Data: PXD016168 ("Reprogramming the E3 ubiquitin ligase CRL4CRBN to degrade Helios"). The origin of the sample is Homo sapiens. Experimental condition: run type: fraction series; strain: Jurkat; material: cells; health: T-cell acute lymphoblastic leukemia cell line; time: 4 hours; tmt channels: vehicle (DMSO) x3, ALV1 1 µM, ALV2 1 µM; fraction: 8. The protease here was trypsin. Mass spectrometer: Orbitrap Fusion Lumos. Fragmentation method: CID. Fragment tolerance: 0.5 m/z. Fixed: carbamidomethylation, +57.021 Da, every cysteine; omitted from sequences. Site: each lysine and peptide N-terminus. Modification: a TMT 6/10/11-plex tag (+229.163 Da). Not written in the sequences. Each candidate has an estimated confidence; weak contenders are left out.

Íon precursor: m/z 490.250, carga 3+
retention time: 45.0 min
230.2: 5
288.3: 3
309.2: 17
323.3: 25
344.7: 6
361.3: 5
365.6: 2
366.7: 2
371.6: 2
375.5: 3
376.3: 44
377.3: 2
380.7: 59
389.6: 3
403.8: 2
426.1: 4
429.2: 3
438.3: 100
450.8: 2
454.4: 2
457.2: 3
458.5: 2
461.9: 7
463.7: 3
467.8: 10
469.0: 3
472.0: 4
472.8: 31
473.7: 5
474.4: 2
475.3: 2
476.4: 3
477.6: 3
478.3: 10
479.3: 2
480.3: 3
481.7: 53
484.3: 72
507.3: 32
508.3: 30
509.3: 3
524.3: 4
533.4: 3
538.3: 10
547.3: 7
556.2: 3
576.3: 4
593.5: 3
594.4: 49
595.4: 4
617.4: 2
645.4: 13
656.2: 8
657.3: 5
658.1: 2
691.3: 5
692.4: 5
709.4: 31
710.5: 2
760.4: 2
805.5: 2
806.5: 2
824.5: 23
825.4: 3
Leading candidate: MFHDDSMK [0.99]
Modified residues: only the fixed ones
Formula: C58[13C]8H103N13[15N]2O18S2
Explained intensity: 71%
Backbone bonds with an ion: 6 of 7
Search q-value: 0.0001
Protein: Chromatin assembly factor 1 subunit B (CHAF1B, Q13112)
Organism: Homo sapiens
Observed mass: 1467.728 Da
Order taken from the database: F2-H3
Explained peaks: 438.3 = b5^2+, 484.3 = precursor-18^3+, 380.7 = b4^2+, 481.7 = b6^2+ or y6^2+, 594.4 = y3, 376.3 = y1, 507.3 = y2, 709.4 = y4, 323.3 = b3^2+, 824.5 = y5, 645.4 = b3, 538.3 = b7-18^2+, 547.3 = b7^2+, 361.3 = b1, 595.4 = y3 isotope, 825.4 = y5 isotope, 480.3 = a2, 710.5 = y4 isotope, 377.3 = y1 isotope, 760.4 = b4